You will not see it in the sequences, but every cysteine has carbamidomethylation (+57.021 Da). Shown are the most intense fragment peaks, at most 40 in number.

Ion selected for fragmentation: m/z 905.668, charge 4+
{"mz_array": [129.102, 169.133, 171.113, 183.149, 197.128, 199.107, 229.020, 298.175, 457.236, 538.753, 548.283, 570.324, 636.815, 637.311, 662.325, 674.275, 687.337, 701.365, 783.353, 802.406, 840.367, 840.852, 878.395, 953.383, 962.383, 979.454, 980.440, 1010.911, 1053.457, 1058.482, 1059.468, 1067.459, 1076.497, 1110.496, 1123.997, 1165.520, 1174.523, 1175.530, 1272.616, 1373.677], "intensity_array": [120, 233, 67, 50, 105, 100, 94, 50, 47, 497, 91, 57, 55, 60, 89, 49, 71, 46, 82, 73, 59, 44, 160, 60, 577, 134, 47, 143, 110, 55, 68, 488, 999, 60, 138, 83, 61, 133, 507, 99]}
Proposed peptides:
  KAAADLMTYCDAHACEDPLITPVPTSENPFRE: 0.90
Modified residues: only the fixed ones; Theoretical neutral mass: 3618.6429 Da; Intensity explained: 89%; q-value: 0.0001; From protein: Guanine nucleotide-binding protein G(I)/G(S)/G(O) subunit gamma-3 (GNG3, P63215); Position in protein: 36-67; Organism: Homo sapiens; Precursor neutral mass: 3618.643 Da; Order taken from the database: K1-D5, Y9-C15, E16-D17, P22-V23, S26-E27, P29-E32
Matched peaks: y9+ 1076.497 | b17++ 962.383 | y11+ 1272.616 | y9++ 538.753 | b19++ 1067.459 | int PV-CO 169.133 | y7+ 878.395 | b18++ 1010.911 | b20++ 1123.997 | y8+ 979.454 | int PV 197.128 | int TP 199.107 | y12+ 1373.677 | y4+ 548.283 | y5+ 662.325 | b21-H2O++ 1165.520 | b21+++ 783.353 | b8+ 802.406 | y12++ 687.337 | y9-NH3+ 1059.468 | int TP-CO 171.113 | b21++ 1174.523 | b17-H2O++ 953.383 | y11++ isotope 637.311 | b15++ 840.367 | b6+ 570.324 | y9-H2O+ 1058.482 | y11++ 636.815 | int TPV 298.175 | b18+++ 674.275 | b5+ 457.236 | b7+ 701.365

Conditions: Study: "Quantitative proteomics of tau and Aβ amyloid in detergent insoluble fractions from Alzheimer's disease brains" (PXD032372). The origin of the sample is Homo sapiens. The sample: material: frontal cortex; clinical group: Alzheimer's disease. Proteolytic enzyme: Lys-N. Instrument and fragmentation method: Orbitrap Eclipse, HCD.